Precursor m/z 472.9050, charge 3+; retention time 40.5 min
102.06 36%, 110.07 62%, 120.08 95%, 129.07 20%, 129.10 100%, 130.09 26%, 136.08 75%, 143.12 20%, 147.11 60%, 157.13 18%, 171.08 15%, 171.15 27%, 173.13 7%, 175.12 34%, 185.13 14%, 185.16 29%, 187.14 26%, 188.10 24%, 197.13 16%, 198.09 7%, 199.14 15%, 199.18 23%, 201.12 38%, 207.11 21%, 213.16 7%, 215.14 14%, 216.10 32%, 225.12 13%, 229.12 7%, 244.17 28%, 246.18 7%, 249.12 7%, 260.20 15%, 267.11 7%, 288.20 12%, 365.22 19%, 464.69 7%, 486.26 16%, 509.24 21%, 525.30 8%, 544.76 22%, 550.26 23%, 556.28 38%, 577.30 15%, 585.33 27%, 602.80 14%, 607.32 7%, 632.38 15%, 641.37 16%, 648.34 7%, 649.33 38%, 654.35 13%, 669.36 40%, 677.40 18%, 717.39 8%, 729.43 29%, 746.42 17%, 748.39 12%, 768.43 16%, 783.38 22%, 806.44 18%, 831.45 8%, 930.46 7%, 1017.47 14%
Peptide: NTLASFEEYSKK
Reliability: near certain
Also possible: none found
Mass error: -0.1 ppm; Matched intensity: 38%; Backbone bonds with an ion: 8 of 11; Residues the ladder does not order: N1-T2, Y9-K11
Explained peaks: y1 +K (147.11); y4 +YSK (525.30); y5 +E (654.35); y6 +E (783.38); y7 +F (930.46); y8 +S (1017.47); y8^2 (509.24); y9^2 +A (544.76); b2 +NT (216.10); y1-18 (129.10); y1-17 (130.09); b2-18 (198.09); a2 (188.10); imm. E (102.06); imm. F (120.08); imm. Y (136.08)

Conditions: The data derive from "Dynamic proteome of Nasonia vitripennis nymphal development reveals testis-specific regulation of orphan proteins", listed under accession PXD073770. Source species: Nasonia vitripennis. Digestion protease: trypsin. Recorded on Q Exactive HF.